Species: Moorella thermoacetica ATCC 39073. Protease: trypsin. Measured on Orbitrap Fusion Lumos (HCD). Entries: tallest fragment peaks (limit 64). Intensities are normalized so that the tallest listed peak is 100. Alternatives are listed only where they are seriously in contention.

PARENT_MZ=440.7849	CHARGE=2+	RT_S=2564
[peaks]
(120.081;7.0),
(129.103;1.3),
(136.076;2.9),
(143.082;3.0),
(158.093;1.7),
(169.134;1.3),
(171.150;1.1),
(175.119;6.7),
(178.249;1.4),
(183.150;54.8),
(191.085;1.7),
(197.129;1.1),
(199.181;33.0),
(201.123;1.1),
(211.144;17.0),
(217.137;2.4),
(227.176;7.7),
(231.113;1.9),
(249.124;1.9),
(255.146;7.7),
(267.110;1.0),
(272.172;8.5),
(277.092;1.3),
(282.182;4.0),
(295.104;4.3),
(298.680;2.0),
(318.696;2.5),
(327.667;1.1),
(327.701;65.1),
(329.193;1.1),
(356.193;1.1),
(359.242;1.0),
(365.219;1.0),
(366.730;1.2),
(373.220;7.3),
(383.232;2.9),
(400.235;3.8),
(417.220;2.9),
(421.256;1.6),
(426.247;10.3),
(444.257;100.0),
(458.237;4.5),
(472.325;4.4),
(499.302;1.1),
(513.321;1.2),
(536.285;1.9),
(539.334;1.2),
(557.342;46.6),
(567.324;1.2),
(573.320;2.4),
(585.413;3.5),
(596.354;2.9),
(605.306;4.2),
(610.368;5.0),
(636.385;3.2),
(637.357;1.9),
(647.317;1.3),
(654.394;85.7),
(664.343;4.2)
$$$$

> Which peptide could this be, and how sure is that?
* LLPIATPR 99%

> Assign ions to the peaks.
175.119 is y1, 272.172 is y2, 373.220 is y3, 444.257 is y4, 557.342 is y5, 654.394 is y6, 327.701 is y6++, 227.176 is b2, 158.093 is y1-NH3, 255.146 is y2-NH3, 356.193 is y3-NH3, 426.247 is y4-H2O, 539.334 is y5-H2O, 636.385 is y6-H2O, 318.696 is y6-H2O++, 199.181 is a2, 183.150 is int LP-CO, 211.144 is int LP, 282.182 is int PIA, 383.232 is int PIAT